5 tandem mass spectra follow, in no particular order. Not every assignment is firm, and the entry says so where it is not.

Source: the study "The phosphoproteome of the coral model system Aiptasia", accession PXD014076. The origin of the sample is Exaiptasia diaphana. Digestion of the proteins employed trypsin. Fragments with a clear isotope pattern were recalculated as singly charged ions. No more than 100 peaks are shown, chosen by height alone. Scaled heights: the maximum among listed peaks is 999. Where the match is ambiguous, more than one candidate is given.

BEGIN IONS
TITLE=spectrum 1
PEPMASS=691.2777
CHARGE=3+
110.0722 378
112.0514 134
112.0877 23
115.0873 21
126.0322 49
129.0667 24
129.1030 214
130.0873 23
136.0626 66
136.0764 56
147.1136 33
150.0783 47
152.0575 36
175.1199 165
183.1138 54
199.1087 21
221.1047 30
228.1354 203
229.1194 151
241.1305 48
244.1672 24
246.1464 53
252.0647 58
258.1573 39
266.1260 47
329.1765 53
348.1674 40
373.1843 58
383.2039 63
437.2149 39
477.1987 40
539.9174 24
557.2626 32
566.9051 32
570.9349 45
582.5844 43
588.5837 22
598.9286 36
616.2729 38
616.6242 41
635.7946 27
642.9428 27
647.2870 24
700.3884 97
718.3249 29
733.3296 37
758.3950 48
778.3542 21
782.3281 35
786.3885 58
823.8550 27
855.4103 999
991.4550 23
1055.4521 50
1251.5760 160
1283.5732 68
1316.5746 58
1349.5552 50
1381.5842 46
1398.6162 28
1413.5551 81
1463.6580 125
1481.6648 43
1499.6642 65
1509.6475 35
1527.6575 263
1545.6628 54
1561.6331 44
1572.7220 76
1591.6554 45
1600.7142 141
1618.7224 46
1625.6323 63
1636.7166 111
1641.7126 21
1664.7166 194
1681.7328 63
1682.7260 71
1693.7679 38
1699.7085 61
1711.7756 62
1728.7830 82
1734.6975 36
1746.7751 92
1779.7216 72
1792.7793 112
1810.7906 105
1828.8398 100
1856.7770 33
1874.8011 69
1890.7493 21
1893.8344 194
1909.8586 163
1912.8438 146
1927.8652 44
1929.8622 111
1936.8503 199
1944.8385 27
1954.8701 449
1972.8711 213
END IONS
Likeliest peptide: TRDAGRES(+79.97)PTM(+15.99)DM(+15.99)EHQV (fairly confident, 90%); else TRDAGRESPT(+79.97)M(+15.99)DM(+15.99)EHQV (doubtful, 5%)
Peaks accounted for under the best match:
110.07 → imm H
112.09 → imm R-NH3
228.14 → y2-H2O
229.12 → y2-NH3
241.13 → b2-NH3
246.15 → y2
258.16 → b2
329.18 → b6^2
373.18 → b3
383.20 → y3
477.20 → b8^2
758.40 → a7
786.39 → b7
855.41 → b8-H3PO4
1055.45 → y9-CH4SO
1349.56 → b12-CH4SO
1413.56 → b12
1591.66 → b14-H3PO4
1625.63 → b14-CH4SO
1856.78 → b16-H3PO4
1890.75 → b16-CH4SO

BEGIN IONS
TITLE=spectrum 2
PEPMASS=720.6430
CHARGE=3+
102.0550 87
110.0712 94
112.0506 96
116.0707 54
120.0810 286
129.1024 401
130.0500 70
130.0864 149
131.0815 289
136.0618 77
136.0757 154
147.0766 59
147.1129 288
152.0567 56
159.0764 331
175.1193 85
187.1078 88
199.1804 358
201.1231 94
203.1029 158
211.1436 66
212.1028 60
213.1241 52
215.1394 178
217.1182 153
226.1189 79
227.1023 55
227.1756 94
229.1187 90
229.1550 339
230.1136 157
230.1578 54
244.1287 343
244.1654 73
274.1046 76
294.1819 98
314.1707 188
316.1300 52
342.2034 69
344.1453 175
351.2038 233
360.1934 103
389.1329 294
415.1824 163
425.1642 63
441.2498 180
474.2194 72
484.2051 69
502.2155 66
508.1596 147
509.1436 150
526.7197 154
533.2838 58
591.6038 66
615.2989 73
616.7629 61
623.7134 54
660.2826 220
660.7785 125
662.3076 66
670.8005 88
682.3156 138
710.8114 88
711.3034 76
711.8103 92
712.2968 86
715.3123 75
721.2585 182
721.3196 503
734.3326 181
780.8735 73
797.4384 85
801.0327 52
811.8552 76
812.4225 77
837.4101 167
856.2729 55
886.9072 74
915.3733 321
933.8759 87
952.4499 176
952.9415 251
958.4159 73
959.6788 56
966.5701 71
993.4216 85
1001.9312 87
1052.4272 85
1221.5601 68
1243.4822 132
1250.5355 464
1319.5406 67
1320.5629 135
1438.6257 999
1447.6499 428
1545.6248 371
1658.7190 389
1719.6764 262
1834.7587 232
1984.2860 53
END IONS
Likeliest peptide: SADDLLKS(+79.97)PTHEDDDFFK (confident, 98%)
Peaks accounted for:
102.06 → imm E
110.07 → imm H
120.08 → imm F
129.10 → y1-H2O
130.09 → y1-NH3
131.08 → a2
147.11 → y1
159.08 → b2
274.10 → b3
294.18 → y2
342.20 → DLL internal
344.15 → DDL internal
389.13 → b4
415.18 → ADDL internal
441.25 → y3
474.22 → a5
484.21 → b5-H2O
502.22 → b5
526.72 → y8^2
615.30 → b6
616.76 → y10-H2O^2
660.28 → y11-H3PO4^2
660.78 → y11-H3PO4^2 isotope
780.87 → y13-H3PO4^2
812.42 → b8-H3PO4
837.41 → y14-H3PO4^2
915.37 → y7
933.88 → b16^2
958.42 → b17-H3PO4^2
1052.43 → y8
1250.54 → y10
1447.65 → y12-H3PO4
1545.62 → y12
1658.72 → y13
1719.68 → b15

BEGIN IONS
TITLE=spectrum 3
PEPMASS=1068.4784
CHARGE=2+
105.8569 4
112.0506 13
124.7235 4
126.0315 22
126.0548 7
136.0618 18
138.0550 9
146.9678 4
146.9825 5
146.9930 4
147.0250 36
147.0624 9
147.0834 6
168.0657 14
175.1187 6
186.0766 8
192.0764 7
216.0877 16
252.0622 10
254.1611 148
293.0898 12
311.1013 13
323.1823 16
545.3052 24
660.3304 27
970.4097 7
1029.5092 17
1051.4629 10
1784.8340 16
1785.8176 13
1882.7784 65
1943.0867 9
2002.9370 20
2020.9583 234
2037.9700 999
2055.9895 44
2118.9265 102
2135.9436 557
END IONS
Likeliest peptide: RPS(+79.97)SGNNNLNNIDDEQLR (tentative, 45%); else RPSS(+79.97)GNNNLNNIDDEQLR (doubtful, 15%); else none of these (tentative, 40%)
Peaks accounted for under the best match:
175.12 → y1
254.16 → b2
323.18 → b3-H3PO4
545.31 → y4
660.33 → y5
1784.83 → y16-H3PO4
1882.78 → y16
2135.94 → p

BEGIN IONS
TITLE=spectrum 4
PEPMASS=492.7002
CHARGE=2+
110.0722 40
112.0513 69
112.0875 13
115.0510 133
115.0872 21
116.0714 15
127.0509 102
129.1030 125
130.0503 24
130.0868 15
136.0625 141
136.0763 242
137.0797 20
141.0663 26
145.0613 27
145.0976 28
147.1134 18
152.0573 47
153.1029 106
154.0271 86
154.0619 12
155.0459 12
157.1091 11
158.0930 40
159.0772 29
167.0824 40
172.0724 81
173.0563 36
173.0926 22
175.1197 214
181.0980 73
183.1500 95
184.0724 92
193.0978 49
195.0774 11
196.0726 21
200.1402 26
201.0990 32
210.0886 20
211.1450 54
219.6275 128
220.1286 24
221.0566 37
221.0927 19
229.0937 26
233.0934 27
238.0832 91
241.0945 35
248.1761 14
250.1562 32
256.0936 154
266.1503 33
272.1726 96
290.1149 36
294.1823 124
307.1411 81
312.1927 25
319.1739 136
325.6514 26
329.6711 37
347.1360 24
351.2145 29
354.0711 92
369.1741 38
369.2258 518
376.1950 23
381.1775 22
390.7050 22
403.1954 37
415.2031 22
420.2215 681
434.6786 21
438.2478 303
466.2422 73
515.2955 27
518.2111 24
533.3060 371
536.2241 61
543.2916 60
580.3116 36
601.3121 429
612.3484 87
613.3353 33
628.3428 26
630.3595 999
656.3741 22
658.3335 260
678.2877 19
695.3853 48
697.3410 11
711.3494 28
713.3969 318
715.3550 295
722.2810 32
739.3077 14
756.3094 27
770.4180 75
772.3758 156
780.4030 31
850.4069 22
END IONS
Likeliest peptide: GGGGGYS(+79.97)PPR (confident, 99%)
Peaks accounted for:
112.09 → imm R-NH3
115.05 → b2
136.08 → imm Y
137.08 → imm Y isotope
154.06 → b3-H2O
157.11 → y1-H2O
158.09 → y1-NH3
172.07 → b3
175.12 → y1
201.10 → a4
229.09 → b4
272.17 → y2
329.67 → y6-H3PO4^2
351.21 → y3-H2O
369.23 → y3
415.20 → y9-H3PO4^2
438.25 → y4-H3PO4
518.21 → y4-H2O
536.22 → y4
601.31 → y5-H3PO4
658.33 → y6-H3PO4
715.36 → y7-H3PO4
756.31 → y6
772.38 → y8-H3PO4

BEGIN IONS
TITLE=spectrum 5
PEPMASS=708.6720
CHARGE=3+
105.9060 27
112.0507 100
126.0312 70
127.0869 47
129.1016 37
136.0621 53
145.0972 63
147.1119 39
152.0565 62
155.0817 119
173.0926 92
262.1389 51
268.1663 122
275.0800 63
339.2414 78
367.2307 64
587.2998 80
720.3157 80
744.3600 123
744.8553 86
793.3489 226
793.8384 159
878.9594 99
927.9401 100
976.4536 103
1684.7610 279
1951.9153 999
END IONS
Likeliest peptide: ATPGIVFADNDRLS(+79.97)PVEDK (fairly confident, 90%)
Peaks accounted for:
129.10 → y1-H2O
145.10 → a2
147.11 → y1
155.08 → b2-H2O
173.09 → b2
262.14 → y2
268.17 → PGI internal
367.23 → PGIV internal
587.30 → y5
744.36 → y13-H3PO4^2
744.86 → y13-H3PO4^2 isotope
793.35 → y13^2
878.96 → y16-H3PO4^2
927.94 → y16^2
976.45 → y17^2
1684.76 → y14
1951.92 → y17